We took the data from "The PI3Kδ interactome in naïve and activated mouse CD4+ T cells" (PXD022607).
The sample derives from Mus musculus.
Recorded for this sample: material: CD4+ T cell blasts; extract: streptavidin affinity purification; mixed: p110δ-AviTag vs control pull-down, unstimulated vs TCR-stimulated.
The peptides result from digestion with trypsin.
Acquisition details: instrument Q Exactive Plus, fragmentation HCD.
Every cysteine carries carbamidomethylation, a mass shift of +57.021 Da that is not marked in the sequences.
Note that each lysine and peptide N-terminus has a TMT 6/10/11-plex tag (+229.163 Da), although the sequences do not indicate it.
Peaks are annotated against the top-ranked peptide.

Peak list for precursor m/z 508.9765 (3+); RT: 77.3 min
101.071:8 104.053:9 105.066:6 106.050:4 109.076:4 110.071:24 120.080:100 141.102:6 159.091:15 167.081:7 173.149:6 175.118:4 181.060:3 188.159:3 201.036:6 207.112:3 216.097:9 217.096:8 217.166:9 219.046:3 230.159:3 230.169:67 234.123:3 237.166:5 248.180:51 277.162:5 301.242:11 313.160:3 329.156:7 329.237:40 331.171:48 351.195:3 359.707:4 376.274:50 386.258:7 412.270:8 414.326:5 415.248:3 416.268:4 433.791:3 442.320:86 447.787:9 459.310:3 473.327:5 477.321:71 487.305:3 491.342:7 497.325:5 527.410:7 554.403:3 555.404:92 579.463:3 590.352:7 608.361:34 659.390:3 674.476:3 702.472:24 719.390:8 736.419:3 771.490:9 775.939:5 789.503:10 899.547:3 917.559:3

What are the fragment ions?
{"y1 +K": 376.274, "y2 +T": 477.321, "y3 +M": 608.361, "y4 +Q": 736.419, "b1 +V": 329.237, "b2 +L": 442.320, "b3 +I": 555.404, "b4 +F": 702.472, "b5 +S": 789.503, "b6 +Q": 917.559, "y2-H2O": 459.310, "y2-H2O++": 230.159, "y3-H2O": 590.352, "y4-NH3": 719.390, "y4-H2O++": 359.707, "b5-H2O": 771.490, "b6-H2O": 899.547, "a1": 301.242, "a2": 414.326, "a3": 527.410, "a4": 674.476, "int. SQ": 216.097, "imm Q": 101.071, "imm M": 104.053, "imm F": 120.080, "tag ion": 230.169}

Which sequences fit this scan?
VLIFSQMTK [0.99]